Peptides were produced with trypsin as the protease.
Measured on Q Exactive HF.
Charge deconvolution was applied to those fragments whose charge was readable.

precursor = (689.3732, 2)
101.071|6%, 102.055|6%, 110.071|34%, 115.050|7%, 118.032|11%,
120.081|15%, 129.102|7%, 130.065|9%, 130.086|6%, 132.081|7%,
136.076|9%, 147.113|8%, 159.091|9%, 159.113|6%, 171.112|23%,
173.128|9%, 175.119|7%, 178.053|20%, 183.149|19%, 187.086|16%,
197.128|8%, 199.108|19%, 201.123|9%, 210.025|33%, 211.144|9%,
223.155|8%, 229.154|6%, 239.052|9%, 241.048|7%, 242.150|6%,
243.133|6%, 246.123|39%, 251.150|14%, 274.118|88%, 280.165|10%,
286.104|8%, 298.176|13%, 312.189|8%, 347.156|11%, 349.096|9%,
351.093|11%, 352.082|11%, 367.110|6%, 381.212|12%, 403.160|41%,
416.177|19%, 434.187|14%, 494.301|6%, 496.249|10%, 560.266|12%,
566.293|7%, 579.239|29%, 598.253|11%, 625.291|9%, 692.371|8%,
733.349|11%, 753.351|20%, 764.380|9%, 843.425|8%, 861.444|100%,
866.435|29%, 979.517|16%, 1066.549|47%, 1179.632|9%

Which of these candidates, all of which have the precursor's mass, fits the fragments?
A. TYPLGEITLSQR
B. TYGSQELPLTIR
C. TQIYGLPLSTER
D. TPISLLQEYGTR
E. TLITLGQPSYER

The answer is D.

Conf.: 99%
Ion assignments: y9 = 1066.549, y7 = 866.435, a2 = 171.112, y6 = 753.351, b2 = 199.108, y8 = 979.517, internal-PIS = 298.176, b4-H2O = 381.212, internal-PIS-H2O = 280.165, y4 = 496.249, y5 = 625.291, immonium Y = 136.076, y10 = 1179.632, b3 = 312.189, y1 = 175.119, immonium E = 102.055, immonium Q = 101.071, b5-H2O = 494.301